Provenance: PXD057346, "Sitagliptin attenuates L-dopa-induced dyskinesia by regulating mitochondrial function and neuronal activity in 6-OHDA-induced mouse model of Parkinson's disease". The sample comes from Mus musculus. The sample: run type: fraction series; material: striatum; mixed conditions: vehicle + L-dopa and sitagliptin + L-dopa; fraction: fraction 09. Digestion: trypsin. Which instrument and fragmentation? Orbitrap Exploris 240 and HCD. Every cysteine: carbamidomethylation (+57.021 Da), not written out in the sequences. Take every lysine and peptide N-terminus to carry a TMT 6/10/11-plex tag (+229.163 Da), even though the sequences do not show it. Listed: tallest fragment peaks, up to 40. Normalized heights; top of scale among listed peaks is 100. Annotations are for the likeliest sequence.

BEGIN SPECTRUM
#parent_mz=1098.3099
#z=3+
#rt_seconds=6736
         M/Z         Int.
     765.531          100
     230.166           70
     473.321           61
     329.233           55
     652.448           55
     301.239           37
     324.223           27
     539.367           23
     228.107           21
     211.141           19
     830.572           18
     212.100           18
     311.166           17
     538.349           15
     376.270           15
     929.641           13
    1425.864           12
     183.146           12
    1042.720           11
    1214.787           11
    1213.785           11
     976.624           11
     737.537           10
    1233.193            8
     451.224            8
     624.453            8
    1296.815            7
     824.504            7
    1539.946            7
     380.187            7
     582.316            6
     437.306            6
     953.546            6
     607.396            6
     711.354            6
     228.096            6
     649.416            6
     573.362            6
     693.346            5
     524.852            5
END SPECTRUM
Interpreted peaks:
y1 +K: 376.270
y2 +P: 473.321
y3 +K: 830.572
y4 +V: 929.641
y5 +I: 1042.720
y7 +GN: 1213.785
y7 2+: 607.396
b1 +V: 329.233
b3 +PL: 539.367
b4 +L: 652.448
b5 +L: 765.531
b7 +PN: 976.624
y8-CH4SO: 1296.815
y9-CH4SO: 1425.864
a1: 301.239
a4: 624.453
a5: 737.537
PL-CO internal: 183.146
PL internal: 211.141
PN internal: 212.100
PNV internal: 311.166
PLL internal: 324.223
PLLL internal: 437.306
PNVSAL internal: 582.316
tag ion: 230.166
y7 iso1: 1214.787
Best match: VPLLLPNVSALESQIEM[Oxidation]GNIVKPK (0.90)
Modified residues: oxidation on M17 | Calculated monoisotopic mass: 3291.9449 Da | Matched intensity: 85% | Protein: Reticulon-4 (Rtn4, Q99P72) | Protein positions: 918-941 | Measured neutral mass: 3291.908 Da | Order taken from the database: P2-L3, P6-N7, V8-M17, G18-N19